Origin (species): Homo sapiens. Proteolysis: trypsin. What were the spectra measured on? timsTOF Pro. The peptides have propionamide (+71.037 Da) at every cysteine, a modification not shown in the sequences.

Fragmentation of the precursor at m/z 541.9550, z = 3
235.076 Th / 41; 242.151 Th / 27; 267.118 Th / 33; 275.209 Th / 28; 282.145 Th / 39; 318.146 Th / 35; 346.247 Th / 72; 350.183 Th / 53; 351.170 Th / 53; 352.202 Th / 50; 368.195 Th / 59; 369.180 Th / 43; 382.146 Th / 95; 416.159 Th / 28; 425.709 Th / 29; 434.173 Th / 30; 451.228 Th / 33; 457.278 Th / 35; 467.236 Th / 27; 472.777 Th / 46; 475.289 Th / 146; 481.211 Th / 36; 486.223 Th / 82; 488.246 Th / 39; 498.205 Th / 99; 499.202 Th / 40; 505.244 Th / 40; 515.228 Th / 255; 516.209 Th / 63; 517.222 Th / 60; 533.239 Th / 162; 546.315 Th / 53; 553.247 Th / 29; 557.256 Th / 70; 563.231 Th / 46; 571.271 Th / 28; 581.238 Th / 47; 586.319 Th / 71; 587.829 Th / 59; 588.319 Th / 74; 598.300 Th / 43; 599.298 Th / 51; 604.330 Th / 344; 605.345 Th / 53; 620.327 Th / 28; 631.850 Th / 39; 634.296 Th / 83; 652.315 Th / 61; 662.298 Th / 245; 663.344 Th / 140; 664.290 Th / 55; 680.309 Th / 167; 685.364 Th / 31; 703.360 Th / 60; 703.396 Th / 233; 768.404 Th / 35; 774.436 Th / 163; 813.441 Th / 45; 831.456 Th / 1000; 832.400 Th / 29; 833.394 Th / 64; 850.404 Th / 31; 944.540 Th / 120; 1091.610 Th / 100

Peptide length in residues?
Number of residues: 15.

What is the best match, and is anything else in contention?
QAVSM[Oxidation]FLGAVEEAKK
Probability: 0.99

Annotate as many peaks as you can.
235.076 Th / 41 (internal SM[Oxidation]); 242.151 Th / 27 (internal LGA); 267.118 Th / 33 (unknown); 275.209 Th / 28 (y2); 282.145 Th / 39 (b3-NH3); 318.146 Th / 35 (unknown); 346.247 Th / 72 (y3); 350.183 Th / 53 (unknown); 351.170 Th / 53 (unknown); 352.202 Th / 50 (y6²⁺); 368.195 Th / 59 (b4-H2O); 369.180 Th / 43 (b4-NH3); 382.146 Th / 95 (internal SM[Oxidation]F); 416.159 Th / 28 (unknown); 425.709 Th / 29 (unknown); 434.173 Th / 30 (unknown); 451.228 Th / 33 (unknown); 457.278 Th / 35 (y4-H2O); 467.236 Th / 27 (unknown); 472.777 Th / 46 (y9²⁺); 475.289 Th / 146 (y4); 481.211 Th / 36 (internal VSM[Oxidation]F); 486.223 Th / 82 (unknown); 488.246 Th / 39 (unknown); 498.205 Th / 99 (unknown); 499.202 Th / 40 (unknown); 505.244 Th / 40 (a5); 515.228 Th / 255 (b5-H2O); 516.209 Th / 63 (b5-NH3); 517.222 Th / 60 (unknown); 533.239 Th / 162 (b5); 546.315 Th / 53 (y10²⁺); 553.247 Th / 29 (unknown); 557.256 Th / 70 (unknown); 563.231 Th / 46 (unknown); 571.271 Th / 28 (unknown); 581.238 Th / 47 (unknown); 586.319 Th / 71 (y5-H2O); 587.829 Th / 59 (unknown); 588.319 Th / 74 (unknown); 598.300 Th / 43 (unknown); 599.298 Th / 51 (unknown); 604.330 Th / 344 (y5); 605.345 Th / 53 (unknown); 620.327 Th / 28 (unknown); 631.850 Th / 39 (unknown); 634.296 Th / 83 (unknown); 652.315 Th / 61 (a6); 662.298 Th / 245 (b6-H2O); 663.344 Th / 140 (y12²⁺); 664.290 Th / 55 (unknown); 680.309 Th / 167 (b6); 685.364 Th / 31 (unknown); 703.360 Th / 60 (unknown); 703.396 Th / 233 (y6); 768.404 Th / 35 (unknown); 774.436 Th / 163 (y7); 813.441 Th / 45 (y8-H2O); 831.456 Th / 1000 (y8); 832.400 Th / 29 (b8-H2O); 833.394 Th / 64 (b8-NH3); 850.404 Th / 31 (b8); 944.540 Th / 120 (y9); 1091.610 Th / 100 (y10)